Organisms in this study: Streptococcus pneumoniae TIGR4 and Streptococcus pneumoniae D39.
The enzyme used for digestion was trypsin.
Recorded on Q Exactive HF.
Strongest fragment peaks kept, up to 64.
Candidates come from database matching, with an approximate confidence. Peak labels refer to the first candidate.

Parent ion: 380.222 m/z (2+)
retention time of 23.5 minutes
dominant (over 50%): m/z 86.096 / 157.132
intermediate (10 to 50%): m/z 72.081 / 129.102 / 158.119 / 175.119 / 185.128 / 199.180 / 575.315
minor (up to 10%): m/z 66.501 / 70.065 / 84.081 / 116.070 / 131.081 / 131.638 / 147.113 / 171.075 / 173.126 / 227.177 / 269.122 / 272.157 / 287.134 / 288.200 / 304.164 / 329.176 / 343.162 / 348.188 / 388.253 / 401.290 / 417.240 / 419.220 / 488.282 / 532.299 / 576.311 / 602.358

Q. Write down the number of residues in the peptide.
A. Length: 7 residues.

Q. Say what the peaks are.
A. y1+ = 175.12, y2+ = 304.16, y3+ = 417.24, y4+ = 488.28, y5+ = 575.32, b2+ = 185.13, b3+ = 272.16, y2-NH3+ = 287.13, a2+ = 157.13, L/I immonium = 86.10

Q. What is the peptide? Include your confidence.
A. ALSAIER
Est. probability: 99%